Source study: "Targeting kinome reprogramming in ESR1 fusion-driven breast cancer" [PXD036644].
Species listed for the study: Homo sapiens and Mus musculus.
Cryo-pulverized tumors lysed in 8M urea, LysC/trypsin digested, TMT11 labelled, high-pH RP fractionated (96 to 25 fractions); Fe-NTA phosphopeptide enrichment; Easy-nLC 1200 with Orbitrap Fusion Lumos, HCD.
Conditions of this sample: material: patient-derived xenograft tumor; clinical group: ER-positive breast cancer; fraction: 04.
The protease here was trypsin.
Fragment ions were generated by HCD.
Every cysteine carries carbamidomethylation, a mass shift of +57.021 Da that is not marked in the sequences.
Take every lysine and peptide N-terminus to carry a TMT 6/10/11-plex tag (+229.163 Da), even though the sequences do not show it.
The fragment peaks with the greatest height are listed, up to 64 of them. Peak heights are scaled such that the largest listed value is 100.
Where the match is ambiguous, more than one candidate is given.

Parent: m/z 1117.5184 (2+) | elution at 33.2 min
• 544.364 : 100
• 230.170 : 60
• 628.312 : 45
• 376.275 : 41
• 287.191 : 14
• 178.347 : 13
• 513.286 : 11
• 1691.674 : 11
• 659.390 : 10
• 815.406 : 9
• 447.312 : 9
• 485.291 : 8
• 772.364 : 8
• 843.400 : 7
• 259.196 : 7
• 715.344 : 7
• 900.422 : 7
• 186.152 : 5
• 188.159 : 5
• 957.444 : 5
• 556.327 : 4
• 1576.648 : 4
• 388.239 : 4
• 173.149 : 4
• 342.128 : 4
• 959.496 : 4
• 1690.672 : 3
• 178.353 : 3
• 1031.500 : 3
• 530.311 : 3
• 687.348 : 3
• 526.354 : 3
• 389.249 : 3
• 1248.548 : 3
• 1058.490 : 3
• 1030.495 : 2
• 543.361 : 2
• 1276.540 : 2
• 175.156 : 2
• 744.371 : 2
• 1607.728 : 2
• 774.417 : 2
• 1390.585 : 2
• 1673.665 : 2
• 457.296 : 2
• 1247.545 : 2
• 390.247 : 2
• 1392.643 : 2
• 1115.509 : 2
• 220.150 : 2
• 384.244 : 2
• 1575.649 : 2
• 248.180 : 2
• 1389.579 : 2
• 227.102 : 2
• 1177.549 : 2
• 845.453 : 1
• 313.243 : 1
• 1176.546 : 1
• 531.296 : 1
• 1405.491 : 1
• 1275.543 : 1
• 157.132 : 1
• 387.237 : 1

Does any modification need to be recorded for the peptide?
No, none.

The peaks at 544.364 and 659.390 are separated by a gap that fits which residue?
The separation is 115.026, consistent with aspartate (D) at residue mass 115.027.

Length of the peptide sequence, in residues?
Its length is 20 residues.

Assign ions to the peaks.
PE internal = 227.102; whole tag = 230.170; a(1) = 259.196; b(1) = 287.191; PED internal = 342.128; y(1) = 376.275; b(2) = 384.244; y(2) = 447.312; a(3) = 485.291; b(3) = 513.286; y(3)-H2O = 526.354; y(3) = 544.364; b(4) = 628.312; y(4) = 659.390; a(5) = 687.348; b(5) = 715.344; a(6) = 744.371; b(6) = 772.364; y(5) = 774.417; a(7) = 815.406; b(7) = 843.400; y(6) = 845.453; b(8) = 900.422; b(9) = 957.444; y(8) = 959.496; a(10) = 1030.495; b(10) = 1058.490; b(11) = 1115.509; y(10) = 1176.546; y(10) M+1 = 1177.549; a(12) = 1247.545; a(12) M+1 = 1248.548; b(12) = 1275.543; b(14) = 1389.579; b(14) M+1 = 1390.585; b(16) = 1575.649; b(17) = 1690.672

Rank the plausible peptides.
GPEDSGAGGTGCGGADDPAK
Estimated confidence: very strong
Alternatives: none close

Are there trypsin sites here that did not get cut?
Count: 0.

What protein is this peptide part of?
Pituitary homeobox 1 (PITX1, P78337, Homo sapiens), residues 66 to 85.

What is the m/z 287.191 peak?
The ion b(1) gives the peak at m/z 287.191; it corresponds to the first residue (G), charge 1+.

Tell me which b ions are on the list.
b1, b2, b3, b4, b5, b6, b7, b8, b9, b10, b11, b12, b14, b16 and b17.